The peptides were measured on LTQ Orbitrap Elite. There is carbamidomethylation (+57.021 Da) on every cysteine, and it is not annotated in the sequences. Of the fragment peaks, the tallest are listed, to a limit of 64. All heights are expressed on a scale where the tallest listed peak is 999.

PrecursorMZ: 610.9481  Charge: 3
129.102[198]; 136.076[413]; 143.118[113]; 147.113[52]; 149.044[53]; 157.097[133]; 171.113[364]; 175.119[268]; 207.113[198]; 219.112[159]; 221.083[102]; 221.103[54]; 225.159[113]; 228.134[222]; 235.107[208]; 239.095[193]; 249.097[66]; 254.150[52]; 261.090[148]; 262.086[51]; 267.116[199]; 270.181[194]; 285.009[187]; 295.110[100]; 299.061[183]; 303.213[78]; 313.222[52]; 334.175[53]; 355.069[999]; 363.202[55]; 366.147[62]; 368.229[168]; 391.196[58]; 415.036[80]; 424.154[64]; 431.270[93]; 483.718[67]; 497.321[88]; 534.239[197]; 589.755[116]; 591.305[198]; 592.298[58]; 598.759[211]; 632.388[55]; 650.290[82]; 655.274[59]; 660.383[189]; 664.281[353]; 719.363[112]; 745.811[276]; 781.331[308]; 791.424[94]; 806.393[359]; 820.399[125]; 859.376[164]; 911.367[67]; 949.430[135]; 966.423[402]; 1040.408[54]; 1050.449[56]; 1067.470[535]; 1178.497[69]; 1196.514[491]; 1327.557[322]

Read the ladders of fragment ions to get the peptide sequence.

Precursor m/z 610.9481, charge 3+, neutral mass 1829.822 Da.

The y-ion series, read from the C-terminus, with a start of 19.018 (water plus a proton):
y1 175.119: +156.101 = R
y2 303.213: +128.094 = K
y3 431.270: +128.057 = Q
y4 591.305: +160.035 = C(+57.02)
y5 719.363: +128.058 = Q
y6 806.393: +87.030 = S
y7 966.423: +160.030 = C(+57.02)
y8 1067.470: +101.047 = T
y9 1196.514: +129.044 = E
y10 1327.557: +131.043 = M
Delta (MH+ - last y): 503.27 = unidentified residues

b ions read from the N-terminal end; the starting point is a proton (1.007):
b2 171.113: +170.106 = a gap that may be A + V, or G + L/I (this step gives no order)
b3 270.181: +99.068 = V

b 270.181 plus y 1327.557 differs from the neutral mass plus two protons by 234.10 = a gap that may be A + Y, or F + S, or H + P (this step gives no order)

The steps fix <170.106>V<234.10>METCSQCQKR, where a mass stands for residues that they leave open.

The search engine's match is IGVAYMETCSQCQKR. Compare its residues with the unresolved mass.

The gap of 170.106 is IG, calculated 170.106.
The gap of 234.10 is AY, calculated 234.100.
Calculated mass 1829.822 Da; observed 1829.822 Da.

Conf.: near certain, 99%
Peaks accounted for:
129.10 internal-GV-CO
136.08 Y immonium
143.12 a2
157.10 internal-GV
171.11 b2
175.12 y1
207.11 internal-AY-CO
228.13 internal-GVA
235.11 internal-AY
261.09 internal-ME
262.09 internal-TC
267.12 internal-YM-CO
270.18 b3
295.11 internal-YM
303.21 y2
334.18 internal-VAY
366.15 internal-AYM
391.20 internal-GVAY
424.15 internal-YME
431.27 y3
483.72 y7 2+
534.24 y8 2+
589.76 y9-H2O 2+
591.31 y4
592.30 y4 isotope
598.76 y9 2+
655.27 y10-H2O 2+
664.28 y10 2+
719.36 y5
745.81 y11 2+
781.33 y12 2+
806.39 y6
859.38 y14 2+
966.42 y7
1050.45 y8-NH3
1067.47 y8
1178.50 y9-H2O
1196.51 y9
1327.56 y10